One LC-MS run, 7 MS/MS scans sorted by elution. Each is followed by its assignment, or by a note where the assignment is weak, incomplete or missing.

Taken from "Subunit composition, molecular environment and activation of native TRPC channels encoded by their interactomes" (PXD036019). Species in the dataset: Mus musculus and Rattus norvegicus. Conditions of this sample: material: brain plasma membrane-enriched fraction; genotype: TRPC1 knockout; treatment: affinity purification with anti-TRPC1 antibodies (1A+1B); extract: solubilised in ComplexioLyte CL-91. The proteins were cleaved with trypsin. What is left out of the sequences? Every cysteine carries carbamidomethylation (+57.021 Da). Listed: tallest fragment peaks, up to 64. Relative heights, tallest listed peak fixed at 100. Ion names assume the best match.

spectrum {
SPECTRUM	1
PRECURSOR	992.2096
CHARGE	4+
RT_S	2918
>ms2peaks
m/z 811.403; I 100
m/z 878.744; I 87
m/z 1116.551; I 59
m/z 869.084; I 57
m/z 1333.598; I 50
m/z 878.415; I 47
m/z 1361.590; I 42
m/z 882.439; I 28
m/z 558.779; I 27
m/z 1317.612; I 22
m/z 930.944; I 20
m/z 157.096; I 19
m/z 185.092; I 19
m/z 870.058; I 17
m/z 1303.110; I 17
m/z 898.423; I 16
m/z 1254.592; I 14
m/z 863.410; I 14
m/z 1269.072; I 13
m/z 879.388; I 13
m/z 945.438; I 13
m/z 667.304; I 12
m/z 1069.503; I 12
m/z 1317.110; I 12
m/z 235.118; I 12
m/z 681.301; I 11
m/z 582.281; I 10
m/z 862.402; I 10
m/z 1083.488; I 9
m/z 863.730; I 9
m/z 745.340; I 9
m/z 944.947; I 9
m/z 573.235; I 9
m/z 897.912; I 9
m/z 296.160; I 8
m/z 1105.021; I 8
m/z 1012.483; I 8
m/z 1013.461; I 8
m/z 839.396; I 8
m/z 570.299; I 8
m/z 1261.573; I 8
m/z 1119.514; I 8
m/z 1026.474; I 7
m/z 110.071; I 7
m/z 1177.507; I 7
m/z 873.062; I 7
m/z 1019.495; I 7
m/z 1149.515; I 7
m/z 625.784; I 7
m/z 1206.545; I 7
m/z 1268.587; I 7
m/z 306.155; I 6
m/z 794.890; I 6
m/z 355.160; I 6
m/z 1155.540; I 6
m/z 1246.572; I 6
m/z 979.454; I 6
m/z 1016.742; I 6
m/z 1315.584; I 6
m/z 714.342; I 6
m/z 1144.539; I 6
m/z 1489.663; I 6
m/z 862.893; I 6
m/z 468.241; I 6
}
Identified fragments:
  570.299 y6
  714.342 y8 +SG
  811.403 y9 +P
  882.439 y10 +A
  1019.495 y11 +H
  1116.551 y12 +P
  558.779 y12²⁺
  794.890 y16²⁺
  930.944 y19²⁺ +GSQ
  1012.483 y20²⁺ +Y
  1069.503 y21²⁺ +N
  1105.021 y22²⁺ +A
  1155.540 y23²⁺ +T
  1254.592 y25²⁺ +PT
  1303.110 y26²⁺ +P
  869.084 y26³⁺
  185.092 b2 +SP
  898.423 b9
  1013.461 b10 +S[Formyl]
  1361.590 b13 +YGQ
  681.301 b13²⁺
  879.388 b17²⁺
  355.160 b4-H2O
  157.096 a2
  1333.598 a13
  235.118 internal PH
  296.160 internal PPT
  306.155 internal PHA
  468.241 internal PPTTA
  582.281 internal PPTTAN
  110.071 Imm-H
First choice: SPSTSSTIHS[Formyl]YGQPPTTANYGSQTEELPHAPSGPPGSGR (unlikely) or SPSTSSTIHSYGQPPT[Formyl]TANYGSQTEELPHAPSGPPGSGR (unlikely)
Positional isomers that this scan does not fully resolve.
Measured neutral mass: 3964.809 Da

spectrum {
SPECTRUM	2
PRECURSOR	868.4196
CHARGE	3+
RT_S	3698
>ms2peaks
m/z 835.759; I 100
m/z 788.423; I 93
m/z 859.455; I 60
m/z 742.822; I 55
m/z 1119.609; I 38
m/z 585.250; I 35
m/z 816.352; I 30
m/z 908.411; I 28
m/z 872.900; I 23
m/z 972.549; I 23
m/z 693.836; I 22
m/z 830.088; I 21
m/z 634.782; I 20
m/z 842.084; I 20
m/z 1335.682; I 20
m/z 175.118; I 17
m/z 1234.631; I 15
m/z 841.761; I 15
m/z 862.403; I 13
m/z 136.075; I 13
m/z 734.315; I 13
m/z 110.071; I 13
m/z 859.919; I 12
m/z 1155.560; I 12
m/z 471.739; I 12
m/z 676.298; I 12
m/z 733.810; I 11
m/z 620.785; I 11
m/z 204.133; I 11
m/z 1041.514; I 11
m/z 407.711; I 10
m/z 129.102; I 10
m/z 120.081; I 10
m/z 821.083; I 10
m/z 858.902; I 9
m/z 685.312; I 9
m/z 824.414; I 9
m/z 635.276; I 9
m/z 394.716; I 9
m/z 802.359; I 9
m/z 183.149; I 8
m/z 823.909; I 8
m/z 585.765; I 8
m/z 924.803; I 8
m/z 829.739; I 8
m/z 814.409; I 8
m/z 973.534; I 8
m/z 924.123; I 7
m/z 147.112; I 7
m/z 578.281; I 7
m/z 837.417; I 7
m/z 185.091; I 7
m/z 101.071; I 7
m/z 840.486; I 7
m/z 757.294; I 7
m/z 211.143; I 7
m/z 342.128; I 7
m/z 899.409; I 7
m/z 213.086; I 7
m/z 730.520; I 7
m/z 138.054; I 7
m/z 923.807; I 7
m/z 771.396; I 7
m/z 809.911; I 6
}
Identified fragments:
  175.118 y1 +R
  578.281 y5
  788.423 y7 +PL
  394.716 y7²⁺
  859.455 y8 +A
  972.549 y9 +L
  1119.609 y10 +F
  1234.631 y11 +D
  1335.682 y12 +T
  585.250 b9²⁺
  634.782 b10²⁺ +V
  685.312 b11²⁺ +T
  742.822 b12²⁺ +D
  816.352 b13²⁺ +F
  872.900 b14²⁺ +L
  908.411 b15²⁺ +A
  771.396 y7-NH3
  837.417 y15-H2O²⁺
  185.091 b2-H2O
  814.409 b7-H3PO4
  407.711 b7-H3PO4²⁺
  471.739 b8-H3PO4²⁺
  676.298 b11-H2O²⁺
  693.836 b12-H3PO4²⁺
  733.810 b12-H2O²⁺
  734.315 b12-NH3²⁺
  823.909 b14-H3PO4²⁺
  899.409 b15-H2O²⁺
  835.759 precursor-H3PO4³⁺
  862.403 precursor-H2O³⁺
  183.149 internal PL-CO
  211.143 internal PL
  101.071 Imm-Q
  120.081 Imm-F
  635.276 b10²⁺ M+1
  824.414 b14-H3PO4²⁺ M+1
First choice: TTETRRS[Phospho]QEVTDFLAPLQTSSR (possible) or TT[Phospho]ETRRSQEVTDFLAPLQTSSR (unlikely) or T[Phospho]TETRRSQEVTDFLAPLQTSSR (unlikely) or TTET[Phospho]RRSQEVTDFLAPLQTSSR (unlikely)
Positional isomers that this scan does not fully resolve.
Measured neutral mass: 2602.237 Da

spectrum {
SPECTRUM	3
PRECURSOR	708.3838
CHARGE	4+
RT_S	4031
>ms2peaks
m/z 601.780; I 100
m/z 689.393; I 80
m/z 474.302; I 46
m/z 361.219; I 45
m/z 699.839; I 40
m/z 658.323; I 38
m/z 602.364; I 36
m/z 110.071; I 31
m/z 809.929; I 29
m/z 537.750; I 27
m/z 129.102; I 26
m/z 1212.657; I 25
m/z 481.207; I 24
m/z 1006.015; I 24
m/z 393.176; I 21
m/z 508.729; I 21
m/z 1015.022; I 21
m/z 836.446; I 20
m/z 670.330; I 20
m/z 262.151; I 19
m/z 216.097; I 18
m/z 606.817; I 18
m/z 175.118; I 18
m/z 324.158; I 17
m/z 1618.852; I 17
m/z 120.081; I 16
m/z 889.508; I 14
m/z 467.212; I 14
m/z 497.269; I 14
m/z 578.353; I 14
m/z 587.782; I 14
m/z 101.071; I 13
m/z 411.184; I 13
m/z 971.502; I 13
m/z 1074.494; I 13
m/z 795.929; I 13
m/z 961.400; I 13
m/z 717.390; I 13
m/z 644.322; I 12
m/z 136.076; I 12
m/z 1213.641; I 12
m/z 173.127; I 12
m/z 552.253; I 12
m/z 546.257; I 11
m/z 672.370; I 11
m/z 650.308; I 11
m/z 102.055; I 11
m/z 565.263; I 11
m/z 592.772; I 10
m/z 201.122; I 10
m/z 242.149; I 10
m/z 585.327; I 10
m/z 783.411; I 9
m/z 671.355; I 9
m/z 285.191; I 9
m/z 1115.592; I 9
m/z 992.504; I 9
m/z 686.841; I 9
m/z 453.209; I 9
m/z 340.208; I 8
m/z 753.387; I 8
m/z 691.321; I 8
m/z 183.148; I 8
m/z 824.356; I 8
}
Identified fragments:
  175.118 y1 +R
  262.151 y2 +S
  361.219 y3 +V
  474.302 y4 +L
  602.364 y5 +Q
  689.393 y6 +S
  889.508 y8 +SL
  1115.592 y10 +PE
  1212.657 y11 +P
  285.191 b2 +KK[Formyl]
  497.269 b4 +PD
  836.446 b7 +PLE
  753.387 b13²⁺
  1618.852 b14 +L
  809.929 b14²⁺
  971.502 b17²⁺ +PPE
  1015.022 b18²⁺ +S
  672.370 y6-NH3
  1006.015 b18-H2O²⁺
  173.127 internal SL-CO
  201.122 internal SL
  216.097 internal SQ
  242.149 internal QL
  324.158 internal PPE
  411.184 internal PPES
  101.071 Imm-Q
  102.055 Imm-E
  110.071 Imm-H
  136.076 Imm-Y
  1213.641 y11 M+1
First choice: KK[Formyl]PDPLEIGYQAHLPPESLSQLVSR (possible) or K[Formyl]KPDPLEIGYQAHLPPESLSQLVSR (unlikely) or [Formyl]-KKPDPLEIGYQAHLPPESLSQLVSR (unlikely)
Positional isomers that this scan does not fully resolve.
Measured neutral mass: 2829.506 Da

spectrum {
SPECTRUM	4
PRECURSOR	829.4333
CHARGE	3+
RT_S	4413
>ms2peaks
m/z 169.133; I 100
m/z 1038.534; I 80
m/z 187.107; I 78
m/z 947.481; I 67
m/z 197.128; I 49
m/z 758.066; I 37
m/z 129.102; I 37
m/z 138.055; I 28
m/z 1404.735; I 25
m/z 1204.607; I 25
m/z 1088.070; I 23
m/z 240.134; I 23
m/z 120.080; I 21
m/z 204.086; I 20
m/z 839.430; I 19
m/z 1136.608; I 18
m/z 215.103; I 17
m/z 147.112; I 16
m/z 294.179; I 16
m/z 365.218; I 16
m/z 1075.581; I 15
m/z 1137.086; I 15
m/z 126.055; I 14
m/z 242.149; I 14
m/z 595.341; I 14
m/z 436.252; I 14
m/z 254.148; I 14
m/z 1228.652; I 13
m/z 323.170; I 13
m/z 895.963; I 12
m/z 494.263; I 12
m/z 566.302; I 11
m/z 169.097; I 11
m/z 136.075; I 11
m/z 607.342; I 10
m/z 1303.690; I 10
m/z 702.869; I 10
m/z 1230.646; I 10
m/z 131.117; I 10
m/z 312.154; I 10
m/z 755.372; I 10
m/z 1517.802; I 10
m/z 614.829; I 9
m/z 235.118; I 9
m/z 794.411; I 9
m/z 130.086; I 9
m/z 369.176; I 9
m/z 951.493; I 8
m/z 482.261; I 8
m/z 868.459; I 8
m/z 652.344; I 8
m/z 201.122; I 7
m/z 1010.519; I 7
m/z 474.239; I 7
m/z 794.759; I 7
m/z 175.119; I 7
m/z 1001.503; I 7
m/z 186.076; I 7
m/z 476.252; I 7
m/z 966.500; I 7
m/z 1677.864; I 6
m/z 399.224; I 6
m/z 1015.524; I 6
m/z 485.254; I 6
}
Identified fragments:
  147.112 y1 +K
  294.179 y2 +F
  365.218 y3 +A
  494.263 y4 +E
  607.342 y5 +I
  947.481 y8 +PQD
  474.239 y8²⁺
  1075.581 y9 +K
  1204.607 y10 +E
  1303.690 y11 +V
  652.344 y11²⁺
  1404.735 y12 +T
  702.869 y12²⁺
  1517.802 y13 +I
  1677.864 y14 +C
  839.430 y14²⁺
  895.963 y15²⁺ +I
  1038.534 y18²⁺ +GS[Formyl]I
  1088.070 y19²⁺ +V
  1136.608 y20²⁺ +P
  758.066 y20³⁺
  215.103 b2 +DV
  312.154 b3 +P
  129.102 y1-H2O
  130.086 y1-NH3
  476.252 y4-H2O
  1001.503 y17-NH3²⁺
  187.107 a2
  169.133 internal VP-CO
  197.128 internal VP
  201.122 internal TV
  254.148 internal PVG
  369.176 internal PVGS[Formyl]
  399.224 internal GS[Formyl]II
  482.261 internal PVGS[Formyl]I
  595.341 internal PVGS[Formyl]II
  120.080 Imm-F
First choice: DVPVGS[Formyl]IICITVEKPQDIEAFK (likely)
Measured neutral mass: 2485.278 Da

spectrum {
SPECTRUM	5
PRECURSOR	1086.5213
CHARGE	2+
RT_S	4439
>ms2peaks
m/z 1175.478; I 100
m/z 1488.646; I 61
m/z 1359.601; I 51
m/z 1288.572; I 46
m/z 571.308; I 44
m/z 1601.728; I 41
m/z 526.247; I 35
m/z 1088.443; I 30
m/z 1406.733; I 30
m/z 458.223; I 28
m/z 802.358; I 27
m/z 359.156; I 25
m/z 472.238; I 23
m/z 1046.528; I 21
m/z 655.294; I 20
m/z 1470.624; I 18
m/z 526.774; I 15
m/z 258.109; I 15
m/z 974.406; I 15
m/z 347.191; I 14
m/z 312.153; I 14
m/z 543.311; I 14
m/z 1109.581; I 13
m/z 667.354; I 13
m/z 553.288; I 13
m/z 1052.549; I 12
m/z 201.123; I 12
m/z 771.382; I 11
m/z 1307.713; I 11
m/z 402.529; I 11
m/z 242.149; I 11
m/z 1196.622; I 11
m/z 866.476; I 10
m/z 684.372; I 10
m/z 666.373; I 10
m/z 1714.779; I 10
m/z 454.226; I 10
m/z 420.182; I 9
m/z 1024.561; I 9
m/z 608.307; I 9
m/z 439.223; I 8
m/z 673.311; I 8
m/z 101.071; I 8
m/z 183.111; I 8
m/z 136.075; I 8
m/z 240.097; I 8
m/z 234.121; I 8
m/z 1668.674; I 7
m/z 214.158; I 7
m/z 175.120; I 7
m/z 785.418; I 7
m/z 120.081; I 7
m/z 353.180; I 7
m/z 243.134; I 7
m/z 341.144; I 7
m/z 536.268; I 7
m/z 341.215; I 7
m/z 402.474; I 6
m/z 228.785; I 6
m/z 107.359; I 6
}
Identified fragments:
  439.223 y3 +YT[Formyl]K
  526.247 y4 +S
  655.294 y5 +E
  802.358 y6 +F
  974.406 y8 +GD
  1088.443 y9 +N
  1175.478 y10 +S
  1288.572 y11 +I
  1359.601 y12 +A
  1488.646 y13 +E
  1601.728 y14 +I
  201.123 b2 +VT
  458.223 b4 +EQ
  571.308 b5 +L
  1470.624 y13-H2O
  183.111 b2-H2O
  312.153 b3-H2O
  553.288 b5-H2O
  666.373 b6-H2O
  667.354 b6-NH3
  543.311 a5
  214.158 internal QL-CO
  240.097 internal EQ-H2O
  242.149 internal QL
  243.134 internal IE
  258.109 internal EQ
  341.144 internal TEQ-H2O
  359.156 internal TEQ
  472.238 internal TEQL
  101.071 Imm-Q
  120.081 Imm-F
  136.075 Imm-Y
First choice: VTEQLIEAISNGDFESYT[Formyl]K (likely) or VTEQLIEAISNGDFES[Formyl]YTK (unlikely)
Positional isomers that this scan does not fully resolve.
Measured neutral mass: 2171.028 Da

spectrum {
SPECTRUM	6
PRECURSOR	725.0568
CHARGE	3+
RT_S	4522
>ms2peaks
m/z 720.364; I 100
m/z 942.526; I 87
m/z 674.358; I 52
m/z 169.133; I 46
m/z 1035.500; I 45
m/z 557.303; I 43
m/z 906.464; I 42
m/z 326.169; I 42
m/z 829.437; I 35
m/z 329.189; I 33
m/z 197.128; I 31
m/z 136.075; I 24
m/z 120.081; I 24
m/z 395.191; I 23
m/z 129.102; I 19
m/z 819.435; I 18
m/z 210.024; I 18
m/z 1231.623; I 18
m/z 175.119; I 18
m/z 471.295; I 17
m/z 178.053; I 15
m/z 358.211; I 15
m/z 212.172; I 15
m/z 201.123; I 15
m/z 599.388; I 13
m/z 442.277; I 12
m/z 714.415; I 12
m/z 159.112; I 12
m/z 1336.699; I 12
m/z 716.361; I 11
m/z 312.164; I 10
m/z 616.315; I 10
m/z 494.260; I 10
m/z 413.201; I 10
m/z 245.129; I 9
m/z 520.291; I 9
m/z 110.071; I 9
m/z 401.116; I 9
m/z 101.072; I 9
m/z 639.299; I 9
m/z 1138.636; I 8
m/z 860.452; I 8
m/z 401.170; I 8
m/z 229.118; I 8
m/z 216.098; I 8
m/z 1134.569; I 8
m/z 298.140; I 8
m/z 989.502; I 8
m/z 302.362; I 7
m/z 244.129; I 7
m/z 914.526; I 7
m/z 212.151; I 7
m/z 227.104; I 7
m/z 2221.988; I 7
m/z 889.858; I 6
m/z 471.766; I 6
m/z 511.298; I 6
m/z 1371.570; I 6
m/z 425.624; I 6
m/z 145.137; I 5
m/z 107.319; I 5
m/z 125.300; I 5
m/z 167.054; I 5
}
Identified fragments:
  175.119 y1 +R
  329.189 y3 +PG
  442.277 y4 +I
  557.303 y5 +S[Formyl]
  720.364 y6 +Y
  819.435 y7 +V
  906.464 y8 +S
  1035.500 y9 +E
  1134.569 y10 +V
  1231.623 y11 +P
  616.315 y11²⁺
  229.118 b2 +DL
  716.361 b6
  829.437 b7 +L
  942.526 b8 +L
  471.766 b8²⁺
  520.291 b9²⁺ +P
  1138.636 b10 +V
  312.164 y3-NH3
  511.298 b9-H2O²⁺
  1336.699 b12-H2O
  201.123 a2
  914.526 a8
  169.133 internal PV-CO
  197.128 internal PV
  244.129 internal DK
  245.129 internal PF
  326.169 internal PVE
  358.211 internal PFL
  413.201 internal PVES
  471.295 internal PFLL
  120.081 Imm-F
  136.075 Imm-Y
First choice: DLDKPFLLPVESVYS[Formyl]IPGR (probable)
Mods: formylation on S15
Error: +0.9 ppm
Measured neutral mass: 2172.149 Da

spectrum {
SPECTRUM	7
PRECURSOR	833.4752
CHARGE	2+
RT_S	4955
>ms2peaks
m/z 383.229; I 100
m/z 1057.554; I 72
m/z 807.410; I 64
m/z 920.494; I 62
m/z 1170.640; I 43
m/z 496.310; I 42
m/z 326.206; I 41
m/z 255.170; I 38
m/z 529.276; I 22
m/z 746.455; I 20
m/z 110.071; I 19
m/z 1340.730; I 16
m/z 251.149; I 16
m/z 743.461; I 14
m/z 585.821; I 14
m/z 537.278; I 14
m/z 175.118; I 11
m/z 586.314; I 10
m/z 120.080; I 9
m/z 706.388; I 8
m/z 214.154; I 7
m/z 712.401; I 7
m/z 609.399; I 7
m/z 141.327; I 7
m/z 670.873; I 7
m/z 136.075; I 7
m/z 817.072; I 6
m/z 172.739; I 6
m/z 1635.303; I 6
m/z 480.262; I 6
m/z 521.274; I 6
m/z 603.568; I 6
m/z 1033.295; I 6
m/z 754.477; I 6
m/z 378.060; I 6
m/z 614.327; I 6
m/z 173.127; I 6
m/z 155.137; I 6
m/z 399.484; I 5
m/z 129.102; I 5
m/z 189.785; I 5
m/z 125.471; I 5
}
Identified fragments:
  175.118 y1 +R
  480.262 y4 +FAS
  537.278 y5 +G
  807.410 y8 +GNV
  920.494 y9 +L
  1057.554 y10 +H
  529.276 y10²⁺
  1170.640 y11 +L
  585.821 y11²⁺
  1340.730 y13 +GI
  670.873 y13²⁺
  706.388 y14²⁺ +A
  255.170 b2 +[Formyl]-IL
  326.206 b3 +A
  383.229 b4 +G
  496.310 b5 +I
  609.399 b6 +L
  746.455 b7 +H
  251.149 internal LH
  110.071 Imm-H
  120.080 Imm-F
  586.314 y11²⁺ M+1
First choice: [Formyl]-ILAGILHLGNVGFASR (probable)
Mods: formylation on the N-terminus
Error: -0.2 ppm
Measured neutral mass: 1664.936 Da